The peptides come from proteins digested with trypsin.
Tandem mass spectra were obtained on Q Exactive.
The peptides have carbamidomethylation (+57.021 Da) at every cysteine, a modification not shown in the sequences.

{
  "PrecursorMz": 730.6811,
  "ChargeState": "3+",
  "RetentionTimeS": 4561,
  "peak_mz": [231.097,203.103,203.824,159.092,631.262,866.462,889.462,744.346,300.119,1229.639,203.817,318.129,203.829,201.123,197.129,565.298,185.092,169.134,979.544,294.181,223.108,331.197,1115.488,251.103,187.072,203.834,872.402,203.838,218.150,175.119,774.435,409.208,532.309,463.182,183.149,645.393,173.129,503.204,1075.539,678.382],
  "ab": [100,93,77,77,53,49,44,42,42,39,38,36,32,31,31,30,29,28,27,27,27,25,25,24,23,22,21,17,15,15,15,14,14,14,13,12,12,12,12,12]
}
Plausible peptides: {"ARCDQLQENWDELNSLAK": 0.99}
PTMs: only the fixed ones; Calculated monoisotopic mass: 2189.0171 Da; Intensity explained: 29%; Bonds covered: 10 of 17
Fragment ions: immonium W = 159.092, y2-NH3 = 201.123, y2 = 218.150, b4 = 503.204, y5 = 532.309, b5 = 631.262, y6 = 645.393, b6 = 744.346, y7 = 774.435, b7 = 872.402, y8 = 889.462, y9 = 1075.539, b9 = 1115.488